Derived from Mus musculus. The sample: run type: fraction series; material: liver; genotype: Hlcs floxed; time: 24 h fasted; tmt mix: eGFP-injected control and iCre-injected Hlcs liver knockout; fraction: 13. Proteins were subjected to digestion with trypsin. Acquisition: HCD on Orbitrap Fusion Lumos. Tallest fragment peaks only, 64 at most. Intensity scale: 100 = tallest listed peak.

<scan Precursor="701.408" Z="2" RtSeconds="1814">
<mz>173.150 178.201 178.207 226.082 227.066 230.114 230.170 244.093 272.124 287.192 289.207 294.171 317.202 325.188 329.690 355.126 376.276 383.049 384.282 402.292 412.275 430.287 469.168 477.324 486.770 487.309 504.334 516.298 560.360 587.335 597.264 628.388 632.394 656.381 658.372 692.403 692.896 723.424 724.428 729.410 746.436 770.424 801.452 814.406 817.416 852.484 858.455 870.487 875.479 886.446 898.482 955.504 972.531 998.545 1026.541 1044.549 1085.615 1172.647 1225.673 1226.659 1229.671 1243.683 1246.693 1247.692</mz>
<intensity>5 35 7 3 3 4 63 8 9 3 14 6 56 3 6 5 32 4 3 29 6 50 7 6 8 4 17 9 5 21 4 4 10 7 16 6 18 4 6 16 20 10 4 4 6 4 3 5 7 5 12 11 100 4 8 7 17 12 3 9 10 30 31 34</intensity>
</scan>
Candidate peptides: {"[TMT6plex]-SLPENQQK[TMT6plex]": "99%"}
Mods: a TMT 6/10/11-plex tag on the N-terminus and a TMT 6/10/11-plex tag on K8; Theoretical neutral mass: 1400.8029 Da; Matched intensity: 63%; Backbone bonds with an ion: 7 of 7; Taxon: Mus musculus; Observed mass: 1400.801 Da; Residues whose order the peaks leave open: none
Annotated peaks: EN-H2O internal at 226.082 | intact tag at 230.170 | EN internal at 244.093 | a1 at 289.207 | b1 at 317.202 | y1 at 376.276 | a2 at 402.292 | b2-H2O at 412.275 | b2 at 430.287 | y6^2 at 486.770 | y2-NH3 at 487.309 | y2 at 504.334 | PENQQ internal at 597.264 | a4 at 628.388 | y3 at 632.394 | b4 at 656.381 | p-H2O^2 at 692.403 | p-NH3^2 at 692.896 | y4-NH3 at 729.410 | y4 at 746.436 | b5 at 770.424 | y5-NH3 at 858.455 | a6 at 870.487 | y5 at 875.479 | b6 at 898.482 | y6-NH3 at 955.504 | y6 at 972.531 | a7 at 998.545 | b7 at 1026.541 | y7 at 1085.615